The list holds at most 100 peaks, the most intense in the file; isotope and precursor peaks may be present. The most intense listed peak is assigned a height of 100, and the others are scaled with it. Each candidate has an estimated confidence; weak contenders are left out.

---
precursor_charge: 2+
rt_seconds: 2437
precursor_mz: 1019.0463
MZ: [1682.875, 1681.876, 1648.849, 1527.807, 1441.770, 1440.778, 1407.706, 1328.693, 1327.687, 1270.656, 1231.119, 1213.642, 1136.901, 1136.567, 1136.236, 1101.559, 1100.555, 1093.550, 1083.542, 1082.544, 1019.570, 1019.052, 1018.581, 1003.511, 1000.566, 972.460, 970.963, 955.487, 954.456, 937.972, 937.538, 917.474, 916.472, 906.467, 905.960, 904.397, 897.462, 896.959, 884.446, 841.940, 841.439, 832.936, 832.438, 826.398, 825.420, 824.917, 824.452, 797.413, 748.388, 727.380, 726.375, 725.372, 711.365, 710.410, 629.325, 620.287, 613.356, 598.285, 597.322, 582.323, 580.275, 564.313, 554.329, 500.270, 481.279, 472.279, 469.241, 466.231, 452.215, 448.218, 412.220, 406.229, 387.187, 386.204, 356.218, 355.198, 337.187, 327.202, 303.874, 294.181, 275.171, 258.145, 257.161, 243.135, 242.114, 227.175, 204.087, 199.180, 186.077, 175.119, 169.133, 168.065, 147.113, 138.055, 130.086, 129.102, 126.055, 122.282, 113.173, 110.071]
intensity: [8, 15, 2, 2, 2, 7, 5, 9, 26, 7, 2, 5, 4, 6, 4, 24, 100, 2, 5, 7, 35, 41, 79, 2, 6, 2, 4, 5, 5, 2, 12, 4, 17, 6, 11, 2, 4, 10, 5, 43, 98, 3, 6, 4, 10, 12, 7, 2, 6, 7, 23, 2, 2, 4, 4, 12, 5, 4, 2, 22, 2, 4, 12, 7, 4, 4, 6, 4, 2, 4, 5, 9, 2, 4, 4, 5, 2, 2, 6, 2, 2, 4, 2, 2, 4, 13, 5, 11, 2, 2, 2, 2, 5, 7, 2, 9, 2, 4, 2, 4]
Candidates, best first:
- LLEPGSLGGIPSPAKSEEQK [very strong, 99%]
Mods: none | Calculated monoisotopic mass: 2036.0790 Da | Explained intensity: 62% | Backbone bonds with an ion: 14 of 19 | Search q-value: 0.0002 | From protein: Mitochondrial import inner membrane translocase subunit Tim22 (TIMM22, Q9Y584) | Protein positions: 41-60 | Residues whose order the peaks leave open: P4-G5, P13-A14, S16-E18
Peak identities: 129.10 y1-H2O; 130.09 y1-NH3; 147.11 y1; 199.18 a2; 227.18 b2; 242.11 PGS internal; 243.14 LE internal; 257.16 y2-H2O; 258.15 y2-NH3; 275.17 y2; 355.20 PGSL internal; 356.22 b3; 386.20 y3-H2O; 387.19 y3-NH3; 412.22 PGSLG internal; 469.24 PGSLGG internal; 481.28 PSPAK internal; 597.32 b6; 620.29 y5; 710.41 b7; 748.39 y6; 824.45 b9; 832.44 y17-H2O++; 832.94 y17-H2O++ iso1; 841.44 y17++; 841.94 y17++ iso1; 896.96 y18-H2O++; 897.46 y18-H2O++ iso1; 905.96 y18++; 906.47 y18++ iso1; 916.47 y8; 917.47 y8 iso1; 937.54 b10; 1003.51 y9; 1019.05 precursor++; 1082.54 y10-H2O; 1083.54 y10-H2O iso1; 1100.56 y10; 1101.56 y10 iso1; 1213.64 y11; 1270.66 y12; 1327.69 y13; 1328.69 y13 iso1; 1440.78 y14; 1441.77 y14 iso1; 1527.81 y15; 1681.88 y17; 1682.88 y17 iso1

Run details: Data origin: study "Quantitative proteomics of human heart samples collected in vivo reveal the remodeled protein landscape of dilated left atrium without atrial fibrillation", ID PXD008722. The biological material was derived from Homo sapiens. Sample conditions: material: right atrium biopsy; clinical group: mitral valve regurgitation; fraction: 11. The protein sample was treated with trypsin for digestion. MS instrument: Q Exactive | fragmentation: HCD.